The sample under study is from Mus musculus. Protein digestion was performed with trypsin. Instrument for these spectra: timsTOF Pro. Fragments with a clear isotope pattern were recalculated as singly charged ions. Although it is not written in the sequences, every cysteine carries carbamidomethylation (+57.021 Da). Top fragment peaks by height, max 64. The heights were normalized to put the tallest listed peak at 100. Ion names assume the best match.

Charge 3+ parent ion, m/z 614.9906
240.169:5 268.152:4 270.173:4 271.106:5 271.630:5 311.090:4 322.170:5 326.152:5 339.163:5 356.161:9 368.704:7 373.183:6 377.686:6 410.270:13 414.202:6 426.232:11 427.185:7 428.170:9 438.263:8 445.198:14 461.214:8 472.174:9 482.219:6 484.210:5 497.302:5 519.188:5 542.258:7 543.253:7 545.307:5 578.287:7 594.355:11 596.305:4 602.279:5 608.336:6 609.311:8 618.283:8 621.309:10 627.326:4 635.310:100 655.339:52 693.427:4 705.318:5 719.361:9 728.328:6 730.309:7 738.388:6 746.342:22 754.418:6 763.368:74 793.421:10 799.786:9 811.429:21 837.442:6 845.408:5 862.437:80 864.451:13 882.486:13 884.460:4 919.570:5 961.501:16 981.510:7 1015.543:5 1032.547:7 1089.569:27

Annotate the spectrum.
- y5, 578.287
- y6 +G, 635.310
- y7 +Q, 763.368
- y8 +V, 862.437
- y9 +V, 961.501
- y10 +A, 1032.547
- y11 +G, 1089.569
- b5, 445.198
- b6 +P, 542.258
- b7 +L, 655.339
- b8 +V, 754.418
- b9 +G, 811.429
- y6-17, 618.283
- y7-17, 746.342
- y7-18(2+), 373.183
- y8-17, 845.408
- b5-17, 428.170
- b9-18, 793.421
- b10-18, 864.451
- p-17(3+), 609.311

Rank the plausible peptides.
* QTSAGPLVGAVVQGTNSTR 99%

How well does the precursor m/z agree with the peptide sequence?
Referenced to the computed m/z of 614.9938, the error is -5.2 ppm.